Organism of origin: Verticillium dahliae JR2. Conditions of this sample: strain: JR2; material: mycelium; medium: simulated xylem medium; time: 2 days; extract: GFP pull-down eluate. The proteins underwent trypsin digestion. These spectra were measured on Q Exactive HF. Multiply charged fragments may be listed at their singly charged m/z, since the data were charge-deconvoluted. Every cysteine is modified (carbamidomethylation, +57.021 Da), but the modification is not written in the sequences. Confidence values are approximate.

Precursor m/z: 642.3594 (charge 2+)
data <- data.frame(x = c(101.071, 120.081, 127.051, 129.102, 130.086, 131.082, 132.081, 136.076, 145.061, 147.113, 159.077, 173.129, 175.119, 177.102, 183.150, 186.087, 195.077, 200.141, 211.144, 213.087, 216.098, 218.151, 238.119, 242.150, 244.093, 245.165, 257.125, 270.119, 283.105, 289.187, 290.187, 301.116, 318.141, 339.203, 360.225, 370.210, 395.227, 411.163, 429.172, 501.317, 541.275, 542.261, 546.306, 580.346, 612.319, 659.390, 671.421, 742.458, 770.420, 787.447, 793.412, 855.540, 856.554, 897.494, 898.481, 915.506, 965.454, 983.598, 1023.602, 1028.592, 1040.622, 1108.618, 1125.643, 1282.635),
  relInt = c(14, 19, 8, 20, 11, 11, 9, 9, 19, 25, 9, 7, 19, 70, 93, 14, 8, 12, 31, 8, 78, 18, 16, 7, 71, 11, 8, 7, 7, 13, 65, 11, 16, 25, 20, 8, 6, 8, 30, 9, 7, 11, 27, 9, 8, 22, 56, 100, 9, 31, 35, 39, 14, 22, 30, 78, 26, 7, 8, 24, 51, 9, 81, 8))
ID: ASPIQQLWAAAK
Assignment confidence: 99%
Elemental formula: C59H94N16O16
Calculated mass: 1282.7034 Da
Precursor error: +0.7 ppm
Share of listed intensity explained: 33%
Backbone bonds with an ion: 10 of 11
From protein: Phosphatidylinositol transfer protein SFH5 (BJF96_g8047, A0A2J8BV69)
Precursor neutral mass: 1282.704 Da
Stretches of unproven order: A1-S2
Fragment matches: 101.071 = imm(Q) | 129.102 = y1-H2O | 130.086 = y1-NH3 | 131.082 = a2 | 147.113 = y1 | 159.077 = b2 | 200.141 = y2-H2O | 218.151 = y2 | 238.119 = b3-H2O | 289.187 = y3 | 339.203 = internal-PIQ | 360.225 = y4 | 370.210 = internal-IQQ | 546.306 = y5 | 580.346 = internal-PIQQL | 659.390 = y6 | 770.420 = y7-NH3 | 787.447 = y7 | 898.481 = y8-NH3 | 915.506 = y8 | 1028.592 = y9 | 1108.618 = y10-NH3 | 1125.643 = y10